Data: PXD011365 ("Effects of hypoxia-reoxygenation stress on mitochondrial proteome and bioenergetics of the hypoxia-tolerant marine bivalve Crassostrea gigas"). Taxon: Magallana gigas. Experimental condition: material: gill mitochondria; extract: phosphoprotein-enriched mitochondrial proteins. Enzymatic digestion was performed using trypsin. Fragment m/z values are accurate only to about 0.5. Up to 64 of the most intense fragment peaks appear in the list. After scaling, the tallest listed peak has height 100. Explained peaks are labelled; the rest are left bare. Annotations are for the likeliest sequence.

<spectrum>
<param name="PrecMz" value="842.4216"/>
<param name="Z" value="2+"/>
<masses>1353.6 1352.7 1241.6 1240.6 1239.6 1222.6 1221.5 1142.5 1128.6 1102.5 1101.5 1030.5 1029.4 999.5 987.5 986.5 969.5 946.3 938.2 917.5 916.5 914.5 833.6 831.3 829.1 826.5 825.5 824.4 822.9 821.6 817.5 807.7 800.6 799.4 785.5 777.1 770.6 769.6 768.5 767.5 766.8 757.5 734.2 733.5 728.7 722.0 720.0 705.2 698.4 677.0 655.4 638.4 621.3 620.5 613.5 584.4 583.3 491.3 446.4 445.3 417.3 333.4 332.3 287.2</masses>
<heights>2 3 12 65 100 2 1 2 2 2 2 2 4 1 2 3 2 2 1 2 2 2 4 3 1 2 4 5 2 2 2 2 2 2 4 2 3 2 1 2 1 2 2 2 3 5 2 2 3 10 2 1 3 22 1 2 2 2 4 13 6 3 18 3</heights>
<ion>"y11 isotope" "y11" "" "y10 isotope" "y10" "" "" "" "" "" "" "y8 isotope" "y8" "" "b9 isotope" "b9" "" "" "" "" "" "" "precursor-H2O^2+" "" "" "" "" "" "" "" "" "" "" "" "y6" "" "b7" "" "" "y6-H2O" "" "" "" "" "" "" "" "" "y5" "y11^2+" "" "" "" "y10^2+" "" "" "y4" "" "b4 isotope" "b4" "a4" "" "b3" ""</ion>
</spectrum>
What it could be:
* AFLIPLDESDNFFR, probability 99%
Mass error: -1.1 ppm | Explained intensity: 73% | Bond coverage: 7 of 13 | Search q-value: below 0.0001 | Neutral mass: 1682.829 Da